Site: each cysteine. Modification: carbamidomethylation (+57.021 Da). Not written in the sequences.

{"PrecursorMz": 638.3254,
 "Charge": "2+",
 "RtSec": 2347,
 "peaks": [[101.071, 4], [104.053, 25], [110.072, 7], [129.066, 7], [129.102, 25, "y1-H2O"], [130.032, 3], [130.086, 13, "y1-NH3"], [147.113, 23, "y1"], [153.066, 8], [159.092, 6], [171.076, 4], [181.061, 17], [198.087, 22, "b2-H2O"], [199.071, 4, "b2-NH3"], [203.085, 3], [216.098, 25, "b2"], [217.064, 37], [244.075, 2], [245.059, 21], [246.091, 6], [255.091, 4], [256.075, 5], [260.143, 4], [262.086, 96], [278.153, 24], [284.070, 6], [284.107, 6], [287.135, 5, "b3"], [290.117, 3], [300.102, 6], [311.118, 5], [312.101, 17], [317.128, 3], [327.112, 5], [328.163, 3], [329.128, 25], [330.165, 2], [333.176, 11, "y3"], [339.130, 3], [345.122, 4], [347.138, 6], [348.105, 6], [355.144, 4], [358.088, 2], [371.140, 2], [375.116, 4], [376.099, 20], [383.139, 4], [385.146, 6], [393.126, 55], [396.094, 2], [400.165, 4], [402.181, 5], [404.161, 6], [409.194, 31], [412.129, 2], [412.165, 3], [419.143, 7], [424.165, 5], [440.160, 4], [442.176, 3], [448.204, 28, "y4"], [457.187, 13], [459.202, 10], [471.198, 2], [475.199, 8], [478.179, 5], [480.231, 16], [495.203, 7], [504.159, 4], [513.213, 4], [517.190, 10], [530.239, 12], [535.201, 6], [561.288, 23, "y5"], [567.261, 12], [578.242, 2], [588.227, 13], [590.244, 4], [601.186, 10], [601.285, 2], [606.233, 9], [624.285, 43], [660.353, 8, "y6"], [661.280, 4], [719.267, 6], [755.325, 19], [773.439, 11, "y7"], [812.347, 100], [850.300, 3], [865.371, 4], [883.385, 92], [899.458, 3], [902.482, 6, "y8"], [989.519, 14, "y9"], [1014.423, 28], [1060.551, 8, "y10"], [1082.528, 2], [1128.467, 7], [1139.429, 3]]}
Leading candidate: TNASELVLDGEK (high, 99%)
Modifications: none
Bonds covered: 9 of 11
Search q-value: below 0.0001
Observed mass: 1274.636 Da
Further peaks fit a co-eluting peptide: M(+15.99)NMAGMGSAMMK (2+), giving b2 262.086, y2 278.153, b3 393.126, y3 409.194, y4 480.231, y5 567.261, y6 624.285, y7 755.325, y8 812.347, y9 883.385, y10 1014.423, y11 1128.467

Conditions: Sample details: organism: Treponema phagedenis; material: cell pellet. Enzyme used for proteolysis: trypsin. MS instrument: Q Exactive.